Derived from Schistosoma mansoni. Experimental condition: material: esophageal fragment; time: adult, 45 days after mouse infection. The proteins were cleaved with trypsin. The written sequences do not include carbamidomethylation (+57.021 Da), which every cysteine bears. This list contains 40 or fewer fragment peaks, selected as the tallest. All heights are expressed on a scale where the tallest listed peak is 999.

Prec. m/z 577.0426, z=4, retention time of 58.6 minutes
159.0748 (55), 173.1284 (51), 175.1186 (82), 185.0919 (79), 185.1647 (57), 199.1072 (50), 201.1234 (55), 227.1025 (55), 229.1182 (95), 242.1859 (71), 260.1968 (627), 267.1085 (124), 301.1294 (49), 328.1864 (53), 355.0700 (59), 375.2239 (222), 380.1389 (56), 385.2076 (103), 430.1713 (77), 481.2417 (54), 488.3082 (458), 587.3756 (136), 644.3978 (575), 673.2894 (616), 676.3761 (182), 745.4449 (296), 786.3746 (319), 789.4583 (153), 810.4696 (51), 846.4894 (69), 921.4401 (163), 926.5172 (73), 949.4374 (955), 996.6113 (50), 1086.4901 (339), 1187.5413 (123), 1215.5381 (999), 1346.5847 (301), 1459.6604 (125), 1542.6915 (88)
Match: TREGNDLYHEMITTGVIDLK
Probability: 99%
Chemical formula: C99H161N27O34S | Calculated mass: 2304.1420 Da | Mass error: -0.3 ppm | Protein: ATP synthase subunit beta (A0A3Q0KEM2) | Species: Schistosoma mansoni | Neutral mass: 2304.141 Da
Fragment annotation: 260.1968 y2; 375.2239 y3; 488.3082 y4; 587.3756 y5; 644.3978 y6; 745.4449 y7; 846.4894 y8; 673.2894 b6; 786.3746 b7; 949.4374 b8; 1086.4901 b9; 1215.5381 b10; 1346.5847 b11; 1459.6604 b12; 242.1859 y2-18; 1542.6915 b13-18; 921.4401 a8; 1187.5413 a10; 159.0748 int(TG); 201.1234 int(DL-28); 229.1182 int(DL); 267.1085 int(HE); 301.1294 int(YH); 328.1864 int(VID); 385.2076 int(GVID); 430.1713 int(YHE)